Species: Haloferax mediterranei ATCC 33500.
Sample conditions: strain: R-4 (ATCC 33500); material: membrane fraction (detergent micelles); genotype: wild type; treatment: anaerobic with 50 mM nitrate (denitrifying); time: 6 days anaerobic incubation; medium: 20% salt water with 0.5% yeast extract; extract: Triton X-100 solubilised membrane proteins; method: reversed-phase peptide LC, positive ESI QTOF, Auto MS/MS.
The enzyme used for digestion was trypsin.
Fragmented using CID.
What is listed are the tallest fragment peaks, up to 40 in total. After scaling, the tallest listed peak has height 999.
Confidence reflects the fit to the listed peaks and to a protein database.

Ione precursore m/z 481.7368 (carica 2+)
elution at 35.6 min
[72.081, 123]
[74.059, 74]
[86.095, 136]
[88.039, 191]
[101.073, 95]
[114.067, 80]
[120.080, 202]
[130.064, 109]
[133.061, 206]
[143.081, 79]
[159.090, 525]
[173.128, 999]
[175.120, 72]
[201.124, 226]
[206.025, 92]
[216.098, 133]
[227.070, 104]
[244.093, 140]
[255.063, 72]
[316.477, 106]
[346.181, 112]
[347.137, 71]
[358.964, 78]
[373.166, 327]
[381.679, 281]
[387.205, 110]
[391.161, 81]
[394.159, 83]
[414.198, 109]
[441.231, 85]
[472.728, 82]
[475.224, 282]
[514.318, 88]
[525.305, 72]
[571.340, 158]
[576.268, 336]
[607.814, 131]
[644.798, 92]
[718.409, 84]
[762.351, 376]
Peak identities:
175.120	y_1+
346.181	y_4+
475.224	y_5+
576.268	y_6+
762.351	y_7+
381.679	y_7++
201.124	b_2+
387.205	b_3+
373.166	y_7-NH3++
173.128	a_2+
472.728	parent-H2O++
244.093	int. EGG
74.059	imm(T)
86.095	imm(L/I)
159.090	imm(W)
Best hit: SLWTEGGGR [0.99]
Modifications: none | Monoisotopic mass: 961.4617 Da | Precursor error: -2.8 ppm | Explained intensity: 60% | Backbone bonds with an ion: 5 of 8 | Organism: Haloferax mediterranei | Observed mass: 961.459 Da